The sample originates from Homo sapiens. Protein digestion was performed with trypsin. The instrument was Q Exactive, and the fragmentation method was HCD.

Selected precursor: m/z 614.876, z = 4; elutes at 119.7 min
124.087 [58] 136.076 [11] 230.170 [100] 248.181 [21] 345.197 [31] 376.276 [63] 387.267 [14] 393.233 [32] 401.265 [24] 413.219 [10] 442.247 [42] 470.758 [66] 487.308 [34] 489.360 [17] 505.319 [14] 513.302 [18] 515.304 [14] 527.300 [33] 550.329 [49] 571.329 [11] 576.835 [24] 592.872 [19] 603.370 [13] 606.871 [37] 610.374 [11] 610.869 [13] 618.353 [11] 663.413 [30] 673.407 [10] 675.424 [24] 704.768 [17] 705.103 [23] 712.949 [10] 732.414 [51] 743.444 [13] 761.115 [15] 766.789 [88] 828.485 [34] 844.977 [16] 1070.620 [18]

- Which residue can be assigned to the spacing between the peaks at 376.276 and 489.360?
  Gap of 113.084 observed, consistent with residue mass 113.084 for leucine or isoleucine (L/I).

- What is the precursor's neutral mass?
  M = (m/z − 1.00728) × 4 = 2455.475 Da.

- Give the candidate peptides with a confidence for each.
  {"[TMT6plex]-DVK[TMT6plex]PSNILVNSRGEIK[TMT6plex]": 0.99}

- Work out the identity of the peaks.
  y1 376.276 | y2 489.360 | y4 675.424 | y13 2+ 828.485 | y15 3+ 704.768 | b1 345.197 | b3 2+ 401.265 | b6 2+ 550.329 | b7 2+ 606.871 | b8 2+ 663.413 | b9 2+ 712.949 | prec-H2O 4+ 610.374 | cleaved tag 230.170 | y15 3+ isotope 705.103